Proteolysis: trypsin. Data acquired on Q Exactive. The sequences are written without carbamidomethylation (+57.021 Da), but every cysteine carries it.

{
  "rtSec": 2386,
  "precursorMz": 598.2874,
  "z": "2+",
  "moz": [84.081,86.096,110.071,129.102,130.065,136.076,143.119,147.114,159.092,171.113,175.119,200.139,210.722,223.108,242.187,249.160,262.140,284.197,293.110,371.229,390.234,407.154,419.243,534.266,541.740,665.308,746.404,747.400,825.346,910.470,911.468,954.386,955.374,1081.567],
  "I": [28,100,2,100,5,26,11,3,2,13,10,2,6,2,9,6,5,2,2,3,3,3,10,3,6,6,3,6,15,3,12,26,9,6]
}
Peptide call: LKECMDMLR
Assignment confidence: 0.99
Modified residues: only the fixed ones; Molecular formula: C48H86N14O15S3; Calculated mass: 1194.5559 Da; Precursor mass error: +3.6 ppm; Share of listed intensity explained: 48%; Bonds covered: 7 of 8; Neutral mass: 1194.560 Da
Ion assignments:
86.096 → Imm-L/I
84.081 → Imm-K-NH3
954.386 → y7
825.346 → y6
175.119 → y1
419.243 → y3
242.187 → b2
541.740 → y8++
665.308 → y5
534.266 → y4
371.229 → b3